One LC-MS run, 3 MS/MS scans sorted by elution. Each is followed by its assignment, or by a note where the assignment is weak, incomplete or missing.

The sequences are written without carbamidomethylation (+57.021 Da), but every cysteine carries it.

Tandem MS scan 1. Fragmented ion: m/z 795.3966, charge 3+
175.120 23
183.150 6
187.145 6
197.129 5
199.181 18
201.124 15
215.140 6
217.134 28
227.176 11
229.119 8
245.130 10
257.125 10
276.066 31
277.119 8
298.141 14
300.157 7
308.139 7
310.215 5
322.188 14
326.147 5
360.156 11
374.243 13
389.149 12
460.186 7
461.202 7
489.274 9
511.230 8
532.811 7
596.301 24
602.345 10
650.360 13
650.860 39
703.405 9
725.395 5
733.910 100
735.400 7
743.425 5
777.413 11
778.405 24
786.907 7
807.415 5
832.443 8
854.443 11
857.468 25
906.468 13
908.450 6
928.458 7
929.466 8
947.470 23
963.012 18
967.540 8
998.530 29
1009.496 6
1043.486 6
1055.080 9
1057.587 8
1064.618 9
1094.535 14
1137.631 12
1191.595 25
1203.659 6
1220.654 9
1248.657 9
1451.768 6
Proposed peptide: DCIALETDPREELVQQIAQR, probability 0.90
Labelled peaks: y1+ = 175.120, y6+ = 743.425, y12++ = 733.910, y15++ = 906.468, y16++ = 963.012, y17++ = 998.530, y18++ = 1055.080, b2+ = 276.066, b3+ = 389.149, b4+ = 460.186, y12-NH3++ = 725.395
Probably co-isolated: IITVHNDDTKETVFESGVPFDETIDGGLK [z=4] - b2+ = 227.176, y4+ = 374.243, y7+ = 703.405, y8+ = 832.443, b8+ = 908.450, y9+ = 947.470, b9+ = 1009.496, y10+ = 1094.535, y11+ = 1191.595

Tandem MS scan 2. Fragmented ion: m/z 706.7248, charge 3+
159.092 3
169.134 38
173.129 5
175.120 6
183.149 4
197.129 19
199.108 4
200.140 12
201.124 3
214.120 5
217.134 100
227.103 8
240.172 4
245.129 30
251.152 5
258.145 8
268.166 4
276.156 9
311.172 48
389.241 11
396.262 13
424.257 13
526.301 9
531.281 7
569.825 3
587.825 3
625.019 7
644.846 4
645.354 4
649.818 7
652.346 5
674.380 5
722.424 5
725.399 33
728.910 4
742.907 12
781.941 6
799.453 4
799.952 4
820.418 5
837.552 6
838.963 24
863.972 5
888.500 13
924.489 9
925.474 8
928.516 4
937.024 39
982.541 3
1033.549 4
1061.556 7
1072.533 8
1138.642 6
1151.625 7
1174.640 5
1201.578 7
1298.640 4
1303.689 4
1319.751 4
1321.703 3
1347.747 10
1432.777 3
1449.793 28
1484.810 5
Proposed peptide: IIMMLRADIVPKTAENFR, probability 0.25; else another sequence or form, probability 0.75
Labelled peaks: y1+ = 175.120, y9+ = 1061.556, y9++ = 531.281, y10+ = 1174.640, y10++ = 587.825, b10-H2O+ = 1138.642, b10-H2O++ = 569.825

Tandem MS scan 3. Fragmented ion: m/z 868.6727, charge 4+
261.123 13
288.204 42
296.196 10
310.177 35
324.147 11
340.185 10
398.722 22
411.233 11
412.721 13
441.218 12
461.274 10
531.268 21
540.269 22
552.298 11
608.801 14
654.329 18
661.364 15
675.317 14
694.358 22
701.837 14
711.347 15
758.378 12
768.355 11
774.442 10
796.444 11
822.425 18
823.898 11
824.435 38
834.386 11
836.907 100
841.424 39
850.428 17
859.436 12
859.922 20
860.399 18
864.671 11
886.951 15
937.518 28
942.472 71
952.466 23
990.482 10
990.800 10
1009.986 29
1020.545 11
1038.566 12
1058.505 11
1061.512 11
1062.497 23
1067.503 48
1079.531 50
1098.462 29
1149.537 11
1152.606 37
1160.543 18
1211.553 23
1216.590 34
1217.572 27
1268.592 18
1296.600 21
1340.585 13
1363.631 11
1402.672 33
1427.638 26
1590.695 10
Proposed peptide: YPIEHGIVTNWDDMERIWHHTFYNELR, probability 0.90
Labelled peaks: y2+ = 288.204, y5+ = 694.358, y6+ = 841.424, y7+ = 942.472, y8+ = 1079.531, y8++ = 540.269, y9+ = 1216.590, y9++ = 608.801, y10+ = 1402.672, y10++ = 701.837, y11++ = 758.378, y23+++ = 990.482, b2+ = 261.123, y8-H2O+ = 1061.512, y8-NH3+ = 1062.497, y8-H2O++ = 531.268, internal PIE = 340.185

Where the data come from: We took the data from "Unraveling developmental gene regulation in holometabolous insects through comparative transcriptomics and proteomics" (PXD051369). The biological source of the sample is Bombyx mori. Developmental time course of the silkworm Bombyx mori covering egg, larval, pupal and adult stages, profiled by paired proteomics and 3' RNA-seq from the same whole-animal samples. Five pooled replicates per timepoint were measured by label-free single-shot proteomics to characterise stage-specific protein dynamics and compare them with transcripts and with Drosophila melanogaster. Sample details: material: whole animal; time: pupa, day 3 post-pupation; stage: pupa. enzyme=trypsin. Peptides were fragmented with HCD and the spectra were recorded on Orbitrap Exploris 480.